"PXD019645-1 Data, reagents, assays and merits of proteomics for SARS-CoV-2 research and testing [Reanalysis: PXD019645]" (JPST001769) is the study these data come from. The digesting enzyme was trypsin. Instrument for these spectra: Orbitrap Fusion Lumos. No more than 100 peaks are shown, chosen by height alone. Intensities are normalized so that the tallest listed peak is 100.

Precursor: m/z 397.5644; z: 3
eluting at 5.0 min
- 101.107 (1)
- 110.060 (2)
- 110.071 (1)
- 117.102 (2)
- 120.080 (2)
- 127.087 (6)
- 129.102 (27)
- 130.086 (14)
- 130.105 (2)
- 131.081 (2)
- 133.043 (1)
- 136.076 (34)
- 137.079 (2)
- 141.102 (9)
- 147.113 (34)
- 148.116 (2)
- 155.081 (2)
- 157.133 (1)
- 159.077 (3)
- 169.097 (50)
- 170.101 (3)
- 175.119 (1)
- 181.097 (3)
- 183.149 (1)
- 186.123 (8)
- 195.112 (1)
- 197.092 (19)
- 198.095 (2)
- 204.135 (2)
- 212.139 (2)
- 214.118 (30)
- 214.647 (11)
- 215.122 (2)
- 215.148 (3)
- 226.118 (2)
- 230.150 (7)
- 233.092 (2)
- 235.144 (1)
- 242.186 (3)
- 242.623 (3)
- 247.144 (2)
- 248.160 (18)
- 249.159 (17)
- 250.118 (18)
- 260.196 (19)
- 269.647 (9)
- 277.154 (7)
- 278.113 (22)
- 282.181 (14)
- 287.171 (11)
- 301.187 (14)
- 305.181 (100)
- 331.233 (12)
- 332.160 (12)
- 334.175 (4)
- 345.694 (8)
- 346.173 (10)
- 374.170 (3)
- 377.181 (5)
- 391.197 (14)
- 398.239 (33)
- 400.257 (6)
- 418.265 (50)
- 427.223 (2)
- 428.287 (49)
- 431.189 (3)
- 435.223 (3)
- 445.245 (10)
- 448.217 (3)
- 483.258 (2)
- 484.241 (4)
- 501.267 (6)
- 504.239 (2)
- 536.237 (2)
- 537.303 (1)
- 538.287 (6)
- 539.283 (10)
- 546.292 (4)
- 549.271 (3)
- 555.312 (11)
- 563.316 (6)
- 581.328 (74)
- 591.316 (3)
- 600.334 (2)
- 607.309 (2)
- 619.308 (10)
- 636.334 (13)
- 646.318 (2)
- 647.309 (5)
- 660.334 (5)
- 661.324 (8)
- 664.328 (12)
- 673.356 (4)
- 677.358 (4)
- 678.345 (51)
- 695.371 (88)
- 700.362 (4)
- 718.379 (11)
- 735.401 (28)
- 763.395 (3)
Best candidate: KKEDYVPALK
Chance of being right: 99%
Modifications: none
Molecular formula: C55H91N13O16
Calculated mass: 1189.6707 Da
Explained intensity: 26%
Measured neutral mass: 1189.671 Da
Residues the ladder does not order: E3-D4
What each peak is: 101.11 a1, 129.10 b2^2, 130.09 y1-NH3, 136.08 imm(Y), 137.08 imm(Y) 13C, 147.11 y1, 148.12 y1 13C, 214.65 y4^2, 215.15 y4^2 13C, 242.19 y2-H2O, 242.62 b4-NH3^2, 260.20 y2, 282.18 internal PAL, 331.23 y3, 428.29 y4, 483.26 b4-H2O, 484.24 b4-NH3, 501.27 b4, 536.24 internal KEDY, 636.33 a5, 646.32 b5-H2O, 647.31 b5-NH3, 664.33 b5, 735.40 a6, 763.40 b6